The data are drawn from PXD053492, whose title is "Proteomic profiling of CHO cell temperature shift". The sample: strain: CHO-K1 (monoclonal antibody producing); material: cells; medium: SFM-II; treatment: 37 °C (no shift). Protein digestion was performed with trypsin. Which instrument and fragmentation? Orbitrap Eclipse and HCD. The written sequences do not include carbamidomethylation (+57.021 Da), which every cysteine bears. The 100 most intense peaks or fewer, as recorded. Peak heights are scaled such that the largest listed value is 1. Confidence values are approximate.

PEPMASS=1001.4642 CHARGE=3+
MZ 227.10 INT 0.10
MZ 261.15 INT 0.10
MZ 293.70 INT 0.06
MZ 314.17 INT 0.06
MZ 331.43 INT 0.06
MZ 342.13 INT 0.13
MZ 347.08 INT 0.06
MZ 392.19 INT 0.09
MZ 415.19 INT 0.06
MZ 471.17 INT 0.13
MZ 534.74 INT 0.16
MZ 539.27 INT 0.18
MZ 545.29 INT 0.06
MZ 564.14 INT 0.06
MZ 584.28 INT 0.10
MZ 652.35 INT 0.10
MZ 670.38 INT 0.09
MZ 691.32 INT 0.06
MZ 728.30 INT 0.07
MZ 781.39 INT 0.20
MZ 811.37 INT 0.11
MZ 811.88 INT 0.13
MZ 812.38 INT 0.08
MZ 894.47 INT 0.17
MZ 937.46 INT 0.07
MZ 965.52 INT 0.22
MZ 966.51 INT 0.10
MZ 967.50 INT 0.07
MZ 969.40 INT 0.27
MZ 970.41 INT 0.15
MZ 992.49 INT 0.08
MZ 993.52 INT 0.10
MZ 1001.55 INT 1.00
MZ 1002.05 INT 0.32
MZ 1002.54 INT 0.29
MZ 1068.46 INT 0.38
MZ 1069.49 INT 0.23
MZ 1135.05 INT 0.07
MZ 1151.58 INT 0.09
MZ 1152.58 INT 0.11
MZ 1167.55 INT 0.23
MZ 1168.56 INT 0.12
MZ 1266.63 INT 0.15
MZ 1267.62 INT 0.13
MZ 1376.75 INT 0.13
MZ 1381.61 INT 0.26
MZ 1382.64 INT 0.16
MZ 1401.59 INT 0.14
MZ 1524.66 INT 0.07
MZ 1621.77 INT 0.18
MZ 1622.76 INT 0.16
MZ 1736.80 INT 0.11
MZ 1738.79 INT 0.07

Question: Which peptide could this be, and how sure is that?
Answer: MTGVDHQAEVVVDPEDEWAIEIFMNK [secure]

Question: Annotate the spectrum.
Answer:
PE internal 227.10
y2 261.15
VVD internal 314.17
DPE internal 342.13
y3 392.19
PEDE internal 471.17
b10(2+) 534.74
y4 539.27
b11(2+) 584.28
y5 652.35
b13(2+) 691.32
y6 781.39
y13(2+) 811.37
y13(2+) iso1 811.88
y13(2+) iso2 812.38
y7 894.47
y8 965.52
b9 969.40
b10 1068.46
y9 1151.58
y9 iso1 1152.58
b11 1167.55
b11 iso1 1168.56
b12 1266.63
b12 iso1 1267.62
y13 1621.77
y13 iso1 1622.76
y14 1736.80

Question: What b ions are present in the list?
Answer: b9, b10, b11, b12 and b13.

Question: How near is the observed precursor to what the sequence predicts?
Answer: Taking 1001.4685 as the calculated m/z, the error equals -4.3 ppm.

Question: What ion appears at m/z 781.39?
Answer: m/z 781.39 is y6: the last 6 residues (EIFMNK), charge 1+.

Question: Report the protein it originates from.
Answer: Bystin isoform X2 (LOC100772765, A0A9J7F7U7), residues 113 to 138 (shared; other genes: 2).